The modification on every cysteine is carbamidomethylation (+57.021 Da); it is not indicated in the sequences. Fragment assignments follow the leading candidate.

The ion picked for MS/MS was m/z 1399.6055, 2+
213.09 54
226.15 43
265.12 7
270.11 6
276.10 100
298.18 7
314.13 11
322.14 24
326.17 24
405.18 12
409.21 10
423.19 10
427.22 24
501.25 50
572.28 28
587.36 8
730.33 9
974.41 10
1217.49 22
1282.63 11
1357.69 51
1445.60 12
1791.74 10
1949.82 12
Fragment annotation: 276.10 = y2, 501.25 = y4, 572.28 = y5, 974.41 = y8, 1217.49 = y10, 1445.60 = y12, 1791.74 = y15, 1949.82 = y17, 322.14 = b3, 423.19 = b4, 405.18 = b4-H2O, 730.33 = b7-H2O, 213.09 = internal PD, 226.15 = internal PK, 265.12 = internal YT, 314.13 = internal TPD, 326.17 = internal PDI, 427.22 = internal TPDI
ID: TGYTPDITGTSCVDLNECNQAPKPC, fairly high, 90%
Modifications: only the fixed ones
Calculated monoisotopic mass: 2797.1993 Da
Intensity explained: 83%
Protein: Fibrillin-1 (FBN1, P35555)
Observed mass: 2797.196 Da
Order not shown by the fragments: T1-Y3, P5-T8, G9-T10, S11-V13, D14-L15, N16-E17, C18-Q20, P22-K23, P24-C25

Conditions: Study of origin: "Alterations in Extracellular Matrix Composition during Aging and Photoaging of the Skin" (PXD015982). The sample analysed here came from Homo sapiens. The sample: material: skin, hip. enzyme=trypsin. These spectra were measured on LTQ Orbitrap Velos.